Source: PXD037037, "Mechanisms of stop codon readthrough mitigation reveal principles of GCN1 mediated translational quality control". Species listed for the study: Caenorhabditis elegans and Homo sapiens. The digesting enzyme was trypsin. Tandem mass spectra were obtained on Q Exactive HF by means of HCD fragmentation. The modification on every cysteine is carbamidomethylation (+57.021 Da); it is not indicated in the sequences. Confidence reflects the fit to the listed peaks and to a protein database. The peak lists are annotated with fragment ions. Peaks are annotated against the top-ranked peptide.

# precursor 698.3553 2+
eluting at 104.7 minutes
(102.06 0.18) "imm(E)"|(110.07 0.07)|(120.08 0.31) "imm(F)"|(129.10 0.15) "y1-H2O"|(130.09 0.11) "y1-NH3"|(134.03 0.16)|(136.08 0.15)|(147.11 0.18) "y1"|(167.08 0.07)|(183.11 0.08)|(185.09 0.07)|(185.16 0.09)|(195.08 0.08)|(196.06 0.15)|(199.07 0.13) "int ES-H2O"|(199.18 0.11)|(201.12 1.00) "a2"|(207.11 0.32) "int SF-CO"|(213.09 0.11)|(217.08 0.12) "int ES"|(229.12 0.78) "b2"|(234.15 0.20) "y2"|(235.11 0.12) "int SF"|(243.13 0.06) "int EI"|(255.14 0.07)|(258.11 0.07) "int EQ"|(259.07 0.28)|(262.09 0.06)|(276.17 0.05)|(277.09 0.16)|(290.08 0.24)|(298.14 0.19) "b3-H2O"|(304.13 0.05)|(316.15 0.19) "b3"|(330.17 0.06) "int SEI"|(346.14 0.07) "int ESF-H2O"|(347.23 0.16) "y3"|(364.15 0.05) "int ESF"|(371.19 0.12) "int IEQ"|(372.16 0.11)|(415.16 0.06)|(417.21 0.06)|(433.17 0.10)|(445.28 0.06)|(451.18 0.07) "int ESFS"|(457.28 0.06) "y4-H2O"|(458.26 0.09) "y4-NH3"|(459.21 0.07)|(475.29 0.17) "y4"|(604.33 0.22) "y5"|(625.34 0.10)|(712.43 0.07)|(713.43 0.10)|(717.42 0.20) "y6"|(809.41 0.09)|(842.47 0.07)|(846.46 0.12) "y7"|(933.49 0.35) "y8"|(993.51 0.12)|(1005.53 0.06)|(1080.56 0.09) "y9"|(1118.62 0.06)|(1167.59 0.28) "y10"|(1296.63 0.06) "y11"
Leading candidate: VESFSEIEQLSK
ID confidence: 99%
Other candidates: -
Molecular formula: C61H98N14O23
Share of listed intensity explained: 66%
Backbone bonds with an ion: 11 of 11
Protein: Protein phosphatase 1 regulatory subunit SDS22 homolog (sds-22, P45969)
Protein positions: 269-280